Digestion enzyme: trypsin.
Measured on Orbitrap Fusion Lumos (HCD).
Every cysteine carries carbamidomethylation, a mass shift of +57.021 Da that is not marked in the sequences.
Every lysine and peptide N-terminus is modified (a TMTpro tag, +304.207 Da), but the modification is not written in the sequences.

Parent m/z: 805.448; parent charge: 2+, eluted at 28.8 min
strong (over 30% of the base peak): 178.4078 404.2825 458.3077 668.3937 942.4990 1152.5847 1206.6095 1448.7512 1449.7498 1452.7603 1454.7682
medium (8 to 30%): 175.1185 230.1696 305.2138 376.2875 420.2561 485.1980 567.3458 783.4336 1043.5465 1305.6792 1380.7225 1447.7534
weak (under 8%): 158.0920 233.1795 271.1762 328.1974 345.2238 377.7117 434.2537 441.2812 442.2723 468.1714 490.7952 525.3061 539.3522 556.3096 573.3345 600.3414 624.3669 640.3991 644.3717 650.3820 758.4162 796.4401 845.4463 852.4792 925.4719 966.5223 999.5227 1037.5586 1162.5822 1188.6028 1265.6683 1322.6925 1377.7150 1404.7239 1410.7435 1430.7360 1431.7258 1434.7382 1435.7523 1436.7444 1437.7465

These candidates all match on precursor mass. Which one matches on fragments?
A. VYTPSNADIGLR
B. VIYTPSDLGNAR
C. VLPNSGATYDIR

It is A, VYTPSNADIGLR.

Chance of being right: 99%
Ion assignments: 175.12: y(1), 345.22: y(3), 458.31: y(4), 573.33: y(5), 644.37: y(6), 758.42: y(7), 845.45: y(8), 942.50: y(9), 1043.55: y(10), 1206.61: y(11), 404.28: b(1), 567.35: b(2), 668.39: b(3), 852.48: b(5), 966.52: b(6), 1037.56: b(7), 1152.58: b(8), 1265.67: b(9), 1322.69: b(10), 158.09: y(1)-NH3, 271.18: y(2)-NH3, 328.20: y(3)-NH3, 441.28: y(4)-NH3, 556.31: y(5)-NH3, 925.47: y(9)-NH3, 1188.60: y(11)-H2O, 650.38: b(3)-H2O, 376.29: a(1), 539.35: a(2), 640.40: a(3), 796.44: parent-H2O²⁺, 485.20: PSNAD internal, 305.21: whole tag